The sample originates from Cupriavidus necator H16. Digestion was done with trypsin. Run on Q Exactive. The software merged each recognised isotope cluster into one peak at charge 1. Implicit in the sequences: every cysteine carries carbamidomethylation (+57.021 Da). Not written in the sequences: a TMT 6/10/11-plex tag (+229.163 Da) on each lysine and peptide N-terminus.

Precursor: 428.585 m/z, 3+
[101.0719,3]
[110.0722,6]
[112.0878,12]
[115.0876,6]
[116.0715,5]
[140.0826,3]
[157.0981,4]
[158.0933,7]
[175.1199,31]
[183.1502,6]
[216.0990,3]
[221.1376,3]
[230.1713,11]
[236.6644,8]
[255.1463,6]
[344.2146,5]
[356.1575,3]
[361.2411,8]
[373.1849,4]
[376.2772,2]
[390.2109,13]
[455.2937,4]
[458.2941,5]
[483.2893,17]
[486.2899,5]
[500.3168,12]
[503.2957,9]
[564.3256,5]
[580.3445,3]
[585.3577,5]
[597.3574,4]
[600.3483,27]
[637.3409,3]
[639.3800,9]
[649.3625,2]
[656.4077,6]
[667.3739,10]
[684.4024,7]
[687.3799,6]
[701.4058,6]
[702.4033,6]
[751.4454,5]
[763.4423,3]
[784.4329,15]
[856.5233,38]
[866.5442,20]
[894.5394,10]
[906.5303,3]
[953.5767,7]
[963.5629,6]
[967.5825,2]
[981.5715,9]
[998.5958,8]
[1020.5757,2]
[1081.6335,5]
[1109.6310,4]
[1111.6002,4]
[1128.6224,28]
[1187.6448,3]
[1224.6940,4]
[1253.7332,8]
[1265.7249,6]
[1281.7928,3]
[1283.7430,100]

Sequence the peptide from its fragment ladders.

The neutral mass is 1282.733 Da for the 3+ precursor at m/z 428.585.

y series (read from the C-terminus; start 19.018, water plus a proton):
y1 175.1199: +156.1021 = R
y3 390.2109: +215.0910 = a gap, perhaps N + T, or Q + S
y4 503.2957: +113.0848 = L/I
y5 600.3483: +97.0526 = P
y6 687.3799: +87.0316 = S
y7 784.4329: +97.0530 = P
The whole peptide (MH+) lies 499.31 above the last y ion, matching a gap, perhaps N + R, after taking off the terminal +229.16

b ladder, starting at 1.007 for a proton, read from the N-terminus:
b1 344.2146: +343.2073 = N with the terminal +229.16
b2 500.3168: +156.1022 = R
b4 684.4024: +184.0856 = a gap, perhaps P + S
b6 894.5394: +210.1370 = a gap, perhaps L/I + P
b7 981.5715: +87.0321 = S
b8 1109.6310: +128.0595 = Q
From the last b ion to the whole peptide (MH+ - H2O): 156.10 = R

With a calculated mass of 1282.731 Da, NRPSPISQR is the matched peptide. Caveat: nothing in these steps tells L from I.

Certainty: near certain, 99%
Fragment matches:
y1: 175.1199
y3: 390.2109
y4: 503.2957
y5: 600.3483
y6: 687.3799
y7: 784.4329
b1: 344.2146
b2: 500.3168
b4: 684.4024
b6: 894.5394
b7: 981.5715
b8: 1109.6310
y1-NH3: 158.0933
y3-NH3: 373.1849
b2-NH3: 483.2893
b3-NH3: 580.3445
b4-NH3: 667.3739
b5-H2O: 763.4423
b7-H2O: 963.5629
a4: 656.4077
a6: 866.5442
a7: 953.5767
a8: 1081.6335
precursor: 1283.7430
imm(Q): 101.0719
imm(R-NH3): 112.0878
intact tag: 230.1713